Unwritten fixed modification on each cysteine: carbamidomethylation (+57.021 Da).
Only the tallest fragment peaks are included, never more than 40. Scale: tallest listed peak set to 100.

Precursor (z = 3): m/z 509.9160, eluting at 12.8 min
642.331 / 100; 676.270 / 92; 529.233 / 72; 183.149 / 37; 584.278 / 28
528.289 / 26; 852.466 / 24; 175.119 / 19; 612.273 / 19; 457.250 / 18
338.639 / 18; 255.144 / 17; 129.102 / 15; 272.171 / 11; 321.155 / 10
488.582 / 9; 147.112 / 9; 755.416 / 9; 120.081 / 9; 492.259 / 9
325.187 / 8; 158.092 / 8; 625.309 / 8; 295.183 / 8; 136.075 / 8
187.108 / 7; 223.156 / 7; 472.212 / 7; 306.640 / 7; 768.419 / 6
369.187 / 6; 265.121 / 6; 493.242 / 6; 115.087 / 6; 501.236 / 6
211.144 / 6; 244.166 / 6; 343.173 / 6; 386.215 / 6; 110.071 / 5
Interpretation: RGEEGM[+15.9949]PLNAANPR
Conf.: 99%
Alternative assignments: none found
Mods: oxidation on M6; Formula: C61H102N22O22S; Calculated mass: 1526.7260 Da; Error: +0.1 ppm; Explained intensity: 82%; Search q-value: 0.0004; Neutral mass: 1526.726 Da
Assigned peaks:
* 175.119 = y1
* 272.171 = y2
* 386.215 = y3
* 457.250 = y4
* 528.289 = y5
* 642.331 = y6
* 755.416 = y7
* 852.466 = y8
* 343.173 = b3
* 472.212 = b4
* 529.233 = b5
* 265.121 = b5++
* 676.270 = b6
* 338.639 = b6++
* 158.092 = y1-NH3
* 255.144 = y2-NH3
* 369.187 = y3-NH3
* 625.309 = y6-NH3
* 584.278 = y11-H2O++
* 612.273 = b6-CH4SO
* 488.582 = parent-CH4SO+++
* 183.149 = internal-PL-CO
* 211.144 = internal-PL
* 325.187 = internal-PLN

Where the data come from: Enzyme used for proteolysis: trypsin. The instrument in this experiment was Q Exactive; ions were fragmented by HCD.